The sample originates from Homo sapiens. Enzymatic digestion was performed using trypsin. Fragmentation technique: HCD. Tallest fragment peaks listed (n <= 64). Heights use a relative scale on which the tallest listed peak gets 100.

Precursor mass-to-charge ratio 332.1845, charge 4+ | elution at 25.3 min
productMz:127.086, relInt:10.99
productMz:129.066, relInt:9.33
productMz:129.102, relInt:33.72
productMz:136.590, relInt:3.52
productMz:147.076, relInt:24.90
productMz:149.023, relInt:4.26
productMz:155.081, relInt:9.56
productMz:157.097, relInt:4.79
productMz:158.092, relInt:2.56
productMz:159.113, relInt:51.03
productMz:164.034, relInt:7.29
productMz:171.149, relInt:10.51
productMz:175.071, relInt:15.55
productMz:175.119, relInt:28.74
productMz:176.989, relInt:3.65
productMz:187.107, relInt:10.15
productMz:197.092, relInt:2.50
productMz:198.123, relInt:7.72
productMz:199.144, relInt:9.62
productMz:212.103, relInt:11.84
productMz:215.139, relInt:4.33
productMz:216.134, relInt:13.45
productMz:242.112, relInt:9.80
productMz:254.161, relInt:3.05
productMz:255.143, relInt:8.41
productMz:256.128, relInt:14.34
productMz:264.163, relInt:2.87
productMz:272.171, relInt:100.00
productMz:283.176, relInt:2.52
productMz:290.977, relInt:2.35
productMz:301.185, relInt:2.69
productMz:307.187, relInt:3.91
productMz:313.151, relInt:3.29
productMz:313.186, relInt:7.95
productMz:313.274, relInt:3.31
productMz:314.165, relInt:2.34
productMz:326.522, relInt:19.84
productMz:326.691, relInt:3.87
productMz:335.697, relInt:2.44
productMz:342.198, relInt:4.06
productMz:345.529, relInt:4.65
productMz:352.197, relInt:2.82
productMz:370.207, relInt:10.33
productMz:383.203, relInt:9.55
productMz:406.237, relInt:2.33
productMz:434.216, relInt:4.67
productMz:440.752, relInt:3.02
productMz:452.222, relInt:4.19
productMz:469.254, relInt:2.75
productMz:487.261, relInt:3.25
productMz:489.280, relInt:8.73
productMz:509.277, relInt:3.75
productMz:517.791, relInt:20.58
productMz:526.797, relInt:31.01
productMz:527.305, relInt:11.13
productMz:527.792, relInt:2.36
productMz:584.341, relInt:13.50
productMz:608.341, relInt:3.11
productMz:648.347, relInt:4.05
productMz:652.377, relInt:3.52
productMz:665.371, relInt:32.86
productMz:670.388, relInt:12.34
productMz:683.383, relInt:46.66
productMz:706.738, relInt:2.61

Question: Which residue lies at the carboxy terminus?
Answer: It is arginine (R).

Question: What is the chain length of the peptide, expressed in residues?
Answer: 13 residues long.

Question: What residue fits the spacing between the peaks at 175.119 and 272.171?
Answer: Subtraction gives 97.052, which matches the residue mass of proline (P) (97.053).

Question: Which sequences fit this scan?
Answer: SSVGPSKPVSQPR (confidence 99%)

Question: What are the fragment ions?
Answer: 127.09 [int. GP-CO]; 129.10 [int. VG-CO]; 136.59 [y2 2+]; 147.08 [a2]; 155.08 [int. GP]; 157.10 [int. VG]; 158.09 [y1-NH3]; 159.11 [int. SV-CO]; 175.07 [b2]; 175.12 [y1]; 187.11 [int. SV]; 198.12 [int. SK-H2O]; 216.13 [int. SK]; 242.11 [int. GPS]; 254.16 [y2-H2O]; 255.14 [y2-NH3]; 256.13 [b3-H2O]; 272.17 [y2]; 313.15 [b4-H2O]; 313.19 [int. PSK]; 342.20 [y6 2+]; 370.21 [int. GPSK]; 383.20 [y3-NH3]; 406.24 [y7 2+]; 440.75 [y8-H2O 2+]; 469.25 [y4-H2O]; 487.26 [y4]; 489.28 [y9-H2O 2+]; 517.79 [y10-H2O 2+]; 526.80 [y10 2+]; 665.37 [y6-H2O]; 683.38 [y6]

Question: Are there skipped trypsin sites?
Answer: No missed cleavages.